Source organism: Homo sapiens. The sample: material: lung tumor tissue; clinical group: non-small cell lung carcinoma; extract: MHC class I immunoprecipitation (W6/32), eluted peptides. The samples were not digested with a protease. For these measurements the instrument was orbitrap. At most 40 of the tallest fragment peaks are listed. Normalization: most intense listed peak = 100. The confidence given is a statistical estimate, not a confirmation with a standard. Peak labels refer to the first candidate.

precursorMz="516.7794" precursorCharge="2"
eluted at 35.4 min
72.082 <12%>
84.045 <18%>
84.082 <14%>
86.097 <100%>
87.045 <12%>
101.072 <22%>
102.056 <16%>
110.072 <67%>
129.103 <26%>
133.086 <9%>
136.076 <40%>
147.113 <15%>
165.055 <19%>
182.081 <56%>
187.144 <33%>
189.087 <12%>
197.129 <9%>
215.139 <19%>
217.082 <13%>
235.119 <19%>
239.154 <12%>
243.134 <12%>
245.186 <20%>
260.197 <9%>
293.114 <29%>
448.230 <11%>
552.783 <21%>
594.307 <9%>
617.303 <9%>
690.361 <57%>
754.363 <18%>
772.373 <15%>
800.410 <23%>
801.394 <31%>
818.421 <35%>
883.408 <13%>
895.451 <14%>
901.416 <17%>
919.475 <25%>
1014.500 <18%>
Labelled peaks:
  147.113 y1 +K
  260.197 y2 +L
  690.361 y6
  818.421 y7 +Q
  919.475 y8 +T
  215.139 b2 +IT
  129.103 y1-H2O
  801.394 y7-NH3
  197.129 b2-H2O
  187.144 a2
  84.045 Imm-Q-NH3
  84.082 Imm-K-NH3
  86.097 Imm-L/I
  101.072 Imm-Q
ID: ITQGNMQLK [firm, 98%]
PTMs: none | Formula: C43H77N13O14S | Theoretical neutral mass: 1031.5434 Da | Share of listed intensity explained: 44% | Species: Homo sapiens | Stretches of unproven order: G4-Q7